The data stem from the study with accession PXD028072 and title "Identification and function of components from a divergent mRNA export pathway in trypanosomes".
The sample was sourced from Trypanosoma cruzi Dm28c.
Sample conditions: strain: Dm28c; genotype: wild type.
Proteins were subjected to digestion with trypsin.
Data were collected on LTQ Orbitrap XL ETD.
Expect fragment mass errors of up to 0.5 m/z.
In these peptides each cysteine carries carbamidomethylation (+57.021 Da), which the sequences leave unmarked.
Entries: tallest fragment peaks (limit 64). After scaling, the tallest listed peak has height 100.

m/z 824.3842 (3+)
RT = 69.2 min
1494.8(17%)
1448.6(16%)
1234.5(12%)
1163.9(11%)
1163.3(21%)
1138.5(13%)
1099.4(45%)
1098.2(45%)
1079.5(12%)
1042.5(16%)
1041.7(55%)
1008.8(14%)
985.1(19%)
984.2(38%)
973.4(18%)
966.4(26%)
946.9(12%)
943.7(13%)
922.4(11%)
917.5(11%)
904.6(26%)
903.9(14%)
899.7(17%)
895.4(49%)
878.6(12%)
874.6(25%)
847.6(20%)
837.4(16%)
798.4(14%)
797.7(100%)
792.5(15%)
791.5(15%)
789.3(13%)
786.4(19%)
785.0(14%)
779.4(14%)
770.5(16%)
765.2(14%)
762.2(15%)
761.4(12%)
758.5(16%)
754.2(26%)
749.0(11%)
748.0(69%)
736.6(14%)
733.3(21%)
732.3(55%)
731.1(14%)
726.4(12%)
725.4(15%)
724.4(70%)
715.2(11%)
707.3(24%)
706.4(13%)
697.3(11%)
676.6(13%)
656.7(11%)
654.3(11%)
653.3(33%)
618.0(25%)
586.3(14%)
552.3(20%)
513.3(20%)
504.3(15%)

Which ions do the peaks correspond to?
ion	m/z
y4	552.3
y5 +T	653.3
y6 +A	724.4
y7 +L	837.4
y9 +DW	1138.5
y15++	943.7
b5	586.3
b6 +E	715.2
b8 +EE	973.4
b10 +NF	1234.5
b10++	618.0
b12 +VD	1448.6
b14++ +WL	874.6
b19++	1163.3
y6-H2O	706.4
b6-H2O	697.3
y5 13C	654.3
y6 13C	725.4

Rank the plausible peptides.
TQNEIEEENFVDWLATNYQK
Assignment confidence: 99%

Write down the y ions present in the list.
y4, y5, y6, y7, y9 and y15.

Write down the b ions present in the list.
b5, b6, b8, b10, b12, b14 and b19.

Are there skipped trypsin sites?
It has none.